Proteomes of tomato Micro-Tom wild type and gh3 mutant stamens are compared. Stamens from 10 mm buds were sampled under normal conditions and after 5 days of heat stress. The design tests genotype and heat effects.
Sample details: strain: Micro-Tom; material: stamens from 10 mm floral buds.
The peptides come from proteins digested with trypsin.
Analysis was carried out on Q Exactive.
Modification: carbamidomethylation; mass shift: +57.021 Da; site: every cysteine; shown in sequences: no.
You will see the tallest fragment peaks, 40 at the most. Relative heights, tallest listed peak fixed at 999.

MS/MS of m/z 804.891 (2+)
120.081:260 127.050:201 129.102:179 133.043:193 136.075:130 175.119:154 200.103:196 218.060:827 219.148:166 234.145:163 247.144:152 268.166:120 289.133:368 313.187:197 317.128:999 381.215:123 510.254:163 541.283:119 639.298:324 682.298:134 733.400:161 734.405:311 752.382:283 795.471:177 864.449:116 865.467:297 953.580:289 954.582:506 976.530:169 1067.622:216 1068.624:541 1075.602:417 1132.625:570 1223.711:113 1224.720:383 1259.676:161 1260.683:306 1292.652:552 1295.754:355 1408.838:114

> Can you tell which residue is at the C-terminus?
Lysine, K.

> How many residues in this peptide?
14 residues.

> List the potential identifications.
CGVCGPILIEEFSK [0.99]

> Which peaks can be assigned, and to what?
317.13 [b3] | 218.06 [b2] | 1132.63 [y10] | 1292.65 [y11] | 1075.60 [y9] | 289.13 [a3] | 639.30 [y5] | 865.47 [y7] | 752.38 [y6] | 120.08 [imm(F)] | 133.04 [a1] | 129.10 [y1-H2O] | 234.15 [y2] | 510.25 [y4] | 381.22 [y3] | 268.17 [int. GPI]
Another precursor seems to contribute: QALAGVNPVNIELLR (2+, m/z 803.97): 175.12 [y1] | 200.10 [b2] | 313.19 [b3] | 953.58 [y8] | 1067.62 [y9] | 1223.71 [y11]